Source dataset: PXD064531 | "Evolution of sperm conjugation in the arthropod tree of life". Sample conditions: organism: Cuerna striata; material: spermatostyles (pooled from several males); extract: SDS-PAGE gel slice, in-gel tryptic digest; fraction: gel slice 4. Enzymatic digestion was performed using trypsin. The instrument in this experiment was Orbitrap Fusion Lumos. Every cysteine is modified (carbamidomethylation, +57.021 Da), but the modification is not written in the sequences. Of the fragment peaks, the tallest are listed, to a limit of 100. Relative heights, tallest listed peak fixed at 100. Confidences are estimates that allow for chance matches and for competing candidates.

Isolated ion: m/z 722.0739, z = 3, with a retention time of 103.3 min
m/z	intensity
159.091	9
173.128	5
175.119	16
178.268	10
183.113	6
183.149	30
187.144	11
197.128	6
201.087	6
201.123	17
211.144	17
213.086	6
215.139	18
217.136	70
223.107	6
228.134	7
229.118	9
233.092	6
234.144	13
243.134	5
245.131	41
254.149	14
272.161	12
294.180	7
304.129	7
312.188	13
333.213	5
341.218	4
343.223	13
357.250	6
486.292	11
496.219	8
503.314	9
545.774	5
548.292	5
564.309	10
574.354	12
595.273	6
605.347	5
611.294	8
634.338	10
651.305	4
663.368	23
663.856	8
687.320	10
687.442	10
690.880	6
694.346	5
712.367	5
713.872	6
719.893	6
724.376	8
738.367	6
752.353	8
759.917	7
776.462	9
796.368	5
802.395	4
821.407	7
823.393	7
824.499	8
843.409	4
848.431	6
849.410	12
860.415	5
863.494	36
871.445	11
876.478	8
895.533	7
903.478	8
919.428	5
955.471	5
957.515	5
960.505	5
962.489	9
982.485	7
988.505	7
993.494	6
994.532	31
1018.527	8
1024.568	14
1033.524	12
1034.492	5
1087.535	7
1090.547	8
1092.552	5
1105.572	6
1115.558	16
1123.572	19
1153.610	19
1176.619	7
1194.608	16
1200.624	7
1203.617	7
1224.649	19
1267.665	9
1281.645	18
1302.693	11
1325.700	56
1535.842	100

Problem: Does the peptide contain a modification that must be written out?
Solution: Negative.

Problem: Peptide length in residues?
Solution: A total of 21 residues.

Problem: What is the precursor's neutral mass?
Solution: 2163.200 Da, where the mass equals 3 times (m/z − 1.00728).

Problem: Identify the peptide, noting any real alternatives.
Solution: MLLTGLPITAEEAHLAGLVSK [0.99]

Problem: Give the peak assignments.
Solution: {"y4-NH3 2+": 215.139, "a2": 217.136, "y2": 234.144, "b2": 245.131, "internal LTG-H2O": 254.149, "internal LTG": 272.161, "internal PIT-H2O": 294.180, "internal PIT": 312.188, "y3": 333.213, "internal AGLV": 341.218, "y5-NH3": 486.292, "y5": 503.314, "y6": 574.354, "y13 2+": 663.368, "y7": 687.442, "y14 2+": 719.893, "y15-NH3 2+": 759.917, "y8": 824.499, "y9": 895.533, "y10": 1024.568, "y11": 1153.610, "y12": 1224.649, "y13": 1325.700, "y15": 1535.842}
Further peaks fit a co-eluting peptide: YSAEMSLVEFLR, 2+, precursor 722.86. Ions: y1 175.119, y4 564.309, y6 776.462, y7 863.494, y8 994.532, y9 1123.572, y10 1194.608, y11 1281.645